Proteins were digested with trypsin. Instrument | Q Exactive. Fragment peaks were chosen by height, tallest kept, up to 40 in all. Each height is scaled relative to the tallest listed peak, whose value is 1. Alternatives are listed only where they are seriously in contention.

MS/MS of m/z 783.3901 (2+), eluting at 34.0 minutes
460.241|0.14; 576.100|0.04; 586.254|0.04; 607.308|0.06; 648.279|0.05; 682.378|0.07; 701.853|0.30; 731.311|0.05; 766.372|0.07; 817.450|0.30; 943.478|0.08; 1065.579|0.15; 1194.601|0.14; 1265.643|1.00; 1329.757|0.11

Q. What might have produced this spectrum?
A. YHAEFTPLFSPEK (confidence 0.99)

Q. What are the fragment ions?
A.
460.241	y_4
607.308	y_5
648.279	b_5
701.853	y_12++
731.311	b_6-H2O
817.450	y_7
1065.579	y_9
1194.601	y_10
1265.643	y_11

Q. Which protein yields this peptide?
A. Alpha-glucan phosphorylase 1 (PHS1, Q9LIB2), residues 102 to 114 (not unique: other genes encoding it, 4).

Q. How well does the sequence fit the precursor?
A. The calculated m/z is 783.3854, so the error is +6.0 ppm.

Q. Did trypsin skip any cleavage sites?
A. No site was missed.